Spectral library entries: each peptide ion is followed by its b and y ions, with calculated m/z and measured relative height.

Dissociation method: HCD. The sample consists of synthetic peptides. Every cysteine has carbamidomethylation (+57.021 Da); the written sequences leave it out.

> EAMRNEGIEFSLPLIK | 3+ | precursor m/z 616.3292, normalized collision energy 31
470.334|1000 [y4],788.336|792 [b7],
817.518|652 [y7],670.450|538 [y6],
946.561|468 [y8],901.420|441 [b8],
1030.462|285 [b9],583.418|193 [y5],
260.197|124 [y2],147.113|102 [y1],
731.314|80 [b6],394.671|65 [b7++],
823.950|63 [y14++],409.263|37 [y7++],
515.735|18 [b9++],201.087|17 [b2],
602.271|17 [b5],488.229|17 [b4],
373.281|15 [y3],1177.531|14 [b10],
859.469|13 [y15++],758.430|13 [y13++],
1059.645|12 [y9]

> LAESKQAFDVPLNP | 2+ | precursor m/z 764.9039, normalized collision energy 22
1089.557|1000 [b10],440.250|778 [y4],
707.372|517 [b13++],230.114|218 [y2],
1299.694|159 [b12],650.351|108 [b12++],
593.809|98 [b11++],875.462|93 [b8],
728.394|91 [b7],990.489|89 [b9],
116.071|86 [y1],1413.737|57 [b13],
539.319|57 [y5],545.282|52 [b10++],
708.362|42 [y13++],801.414|38 [y7],
657.357|32 [b6],529.298|25 [b5],
654.346|23 [y6],185.128|23 [b2],
314.171|15 [b3],343.198|13 [y3],
872.451|13 [y8],495.748|12 [b9++],
1215.637|12 [y11],1128.605|12 [y10],
672.843|12 [y12++],1186.610|12 [b11],
1415.717|10 [y13],401.203|9 [b4]

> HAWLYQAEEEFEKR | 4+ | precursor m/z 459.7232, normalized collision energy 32
508.267|1000 [b4],395.183|582 [b3],
209.103|513 [b2],708.367|411 [y5],
303.214|408 [y2],519.249|385 [y8++],
579.325|382 [y4],175.119|345 [y1],
837.410|333 [y6],432.257|206 [y3],
671.330|159 [b5],483.730|148 [y7++],
419.209|147 [y6++],966.453|121 [y7],
1037.490|71 [y8],290.166|49 [y4++],
354.687|43 [y5++],583.278|42 [y9++],
799.389|22 [b6],721.352|18 [y11++],
336.169|16 [b5++],198.095|11 [b3++]

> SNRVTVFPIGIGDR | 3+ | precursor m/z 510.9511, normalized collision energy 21
364.208|1000 [y7++],804.436|756 [b7],
517.273|739 [y5],727.410|660 [y7],
451.248|455 [b8++],657.368|429 [b6],
437.743|240 [y8++],630.357|197 [y6],
402.722|148 [b7++],347.167|113 [y3],
507.790|103 [b9++],460.251|88 [y4],
536.301|63 [b10++],874.478|44 [y8],
329.188|39 [b6++],558.299|35 [b5],
457.252|15 [b4],1071.595|15 [b10],
175.119|11 [y1],230.629|9 [y4++],
592.843|8 [b11++]